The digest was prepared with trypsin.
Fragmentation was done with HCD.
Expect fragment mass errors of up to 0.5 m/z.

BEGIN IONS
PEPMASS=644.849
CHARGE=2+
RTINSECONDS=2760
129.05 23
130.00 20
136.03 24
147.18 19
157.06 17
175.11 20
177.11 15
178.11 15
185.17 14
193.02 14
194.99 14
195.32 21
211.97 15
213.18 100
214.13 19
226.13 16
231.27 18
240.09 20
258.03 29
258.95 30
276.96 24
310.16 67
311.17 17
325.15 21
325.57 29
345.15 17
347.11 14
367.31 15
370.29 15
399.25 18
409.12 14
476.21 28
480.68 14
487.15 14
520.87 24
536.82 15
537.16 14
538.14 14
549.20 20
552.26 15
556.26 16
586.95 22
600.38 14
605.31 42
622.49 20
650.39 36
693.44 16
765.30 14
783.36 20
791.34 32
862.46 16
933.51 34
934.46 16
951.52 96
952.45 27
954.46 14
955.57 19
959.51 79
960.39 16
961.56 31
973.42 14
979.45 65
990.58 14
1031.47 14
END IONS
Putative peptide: EEAPSLRPVPPP
Reliability: very high
Monoisotopic mass: 1287.6823 Da
Matched intensity: 29%
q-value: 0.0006
Peptide ends: one end was not made by the enzyme
Stretches of unproven order: S5-R7, P8-V9
What each peak is:
- y2, 213.18
- b2, 258.95
- y3, 310.16
- b4-H2O or y4, 409.12
- b7-H2O, 765.30
- b7, 783.36
- y8, 862.46
- y9, 959.51
- y9+i, 960.39
- b9-H2O, 961.56
- b9, 979.45